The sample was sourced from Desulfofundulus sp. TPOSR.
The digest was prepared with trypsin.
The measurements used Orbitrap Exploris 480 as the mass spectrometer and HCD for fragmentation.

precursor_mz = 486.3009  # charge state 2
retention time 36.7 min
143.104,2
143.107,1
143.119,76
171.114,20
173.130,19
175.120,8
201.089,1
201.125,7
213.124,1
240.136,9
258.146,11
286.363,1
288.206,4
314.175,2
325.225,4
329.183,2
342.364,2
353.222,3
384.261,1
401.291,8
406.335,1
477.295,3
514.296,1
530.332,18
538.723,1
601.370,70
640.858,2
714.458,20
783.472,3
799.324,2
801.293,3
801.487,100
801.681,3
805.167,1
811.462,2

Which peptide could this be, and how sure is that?
- GISLAELIR	99%

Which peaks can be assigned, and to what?
a2 (143.119); b2 (171.114); internal IS-CO (173.130); y1 (175.120); internal AE (201.089); internal IS (201.125); b3-H2O (240.136); b3 (258.146); y2 (288.206); internal LAE (314.175); b4-H2O (353.222); y3-NH3 (384.261); y3 (401.291); prec-H2O++ (477.295); y4 (530.332); y5 (601.370); y6 (714.458); y7-H2O (783.472); y7 (801.487)

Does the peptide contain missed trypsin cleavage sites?
The peptide contains none.

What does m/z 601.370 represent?
The peak at m/z 601.370 is the ion y5, which here means the last 5 residues (AELIR), charge 1+.